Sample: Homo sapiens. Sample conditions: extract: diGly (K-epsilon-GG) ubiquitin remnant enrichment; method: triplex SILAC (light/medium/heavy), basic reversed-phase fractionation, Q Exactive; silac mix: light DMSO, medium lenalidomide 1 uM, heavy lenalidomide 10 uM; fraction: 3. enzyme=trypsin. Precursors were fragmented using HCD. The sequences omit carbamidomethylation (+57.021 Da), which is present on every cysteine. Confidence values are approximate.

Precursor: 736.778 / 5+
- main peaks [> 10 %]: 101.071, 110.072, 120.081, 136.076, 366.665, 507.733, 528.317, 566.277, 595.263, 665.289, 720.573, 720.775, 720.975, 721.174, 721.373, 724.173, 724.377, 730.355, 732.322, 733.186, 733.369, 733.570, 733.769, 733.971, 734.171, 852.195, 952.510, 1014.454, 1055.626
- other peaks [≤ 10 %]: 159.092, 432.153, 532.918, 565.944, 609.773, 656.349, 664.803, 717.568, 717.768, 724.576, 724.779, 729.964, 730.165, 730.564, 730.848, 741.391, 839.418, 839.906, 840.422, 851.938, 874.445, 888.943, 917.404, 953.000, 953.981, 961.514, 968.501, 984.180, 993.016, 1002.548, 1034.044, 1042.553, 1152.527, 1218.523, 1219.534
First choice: QM(+15.99)GLFNFRPSVRPVPLEVHIQGFPGQHYCPR
Confidence: 90%
Lower-ranked matches: n/a
Mods: oxidation on M2
Explained intensity: 59%
Backbone bonds with an ion: 8 of 30
Protein: Activating signal cointegrator 1 complex subunit 3 (ASCC3, Q8N3C0)
Location: 1507-1537
Protein's organism: Homo sapiens
Precursor neutral mass: 3678.854 Da
Order not shown by the fragments: Q1-E17, I20-Q21, G22-F23, G25-Q26, Y28-R31
Labelled peaks: [(595.263, "y4+"), (732.322, "y5+"), (366.665, "y5++"), (917.404, "y7+"), (1014.454, "y8+"), (507.733, "y8++"), (609.773, "y10++"), (730.355, "y12++"), (532.918, "y13+++"), (565.944, "y14+++"), (993.016, "b17++"), (1042.553, "b18++"), (665.289, "y11-NH3++"), (839.906, "y14-NH3++"), (1034.044, "b18-NH3++"), (101.071, "a1+"), (733.369, "p-NH3^5"), (110.072, "imm H"), (120.081, "imm F"), (136.076, "imm Y"), (566.277, "y14+++ 13C"), (733.570, "p-NH3^5 13C"), (733.769, "p-NH3^5 13C2"), (733.971, "p-NH3^5 13C3")]